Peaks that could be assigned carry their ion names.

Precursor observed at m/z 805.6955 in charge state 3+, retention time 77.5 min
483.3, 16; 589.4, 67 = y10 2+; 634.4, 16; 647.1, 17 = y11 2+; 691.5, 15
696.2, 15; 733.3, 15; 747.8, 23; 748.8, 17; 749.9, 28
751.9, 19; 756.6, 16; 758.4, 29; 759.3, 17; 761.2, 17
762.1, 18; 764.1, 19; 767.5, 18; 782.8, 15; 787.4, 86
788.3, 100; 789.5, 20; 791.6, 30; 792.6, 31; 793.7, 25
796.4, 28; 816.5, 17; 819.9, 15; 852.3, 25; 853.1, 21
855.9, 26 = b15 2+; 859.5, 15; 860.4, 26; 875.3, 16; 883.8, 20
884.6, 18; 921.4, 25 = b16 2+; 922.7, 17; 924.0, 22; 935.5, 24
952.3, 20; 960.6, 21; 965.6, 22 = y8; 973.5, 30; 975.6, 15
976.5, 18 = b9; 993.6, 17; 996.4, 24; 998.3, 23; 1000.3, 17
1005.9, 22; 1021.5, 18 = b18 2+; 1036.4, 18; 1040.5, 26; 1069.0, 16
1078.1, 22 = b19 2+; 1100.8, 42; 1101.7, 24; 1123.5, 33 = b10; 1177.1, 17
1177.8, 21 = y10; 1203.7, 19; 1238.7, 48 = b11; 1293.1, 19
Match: EPGVFTTDEFDPDPYMEALNK
How sure: low
Neutral mass: 2414.065 Da

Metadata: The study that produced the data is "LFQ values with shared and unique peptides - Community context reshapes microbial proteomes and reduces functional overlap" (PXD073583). Sample conditions: medium: YCFA medium. The peptides result from digestion with trypsin. The peptide ions were fragmented by CID. Expect fragment mass errors of up to 0.5 m/z.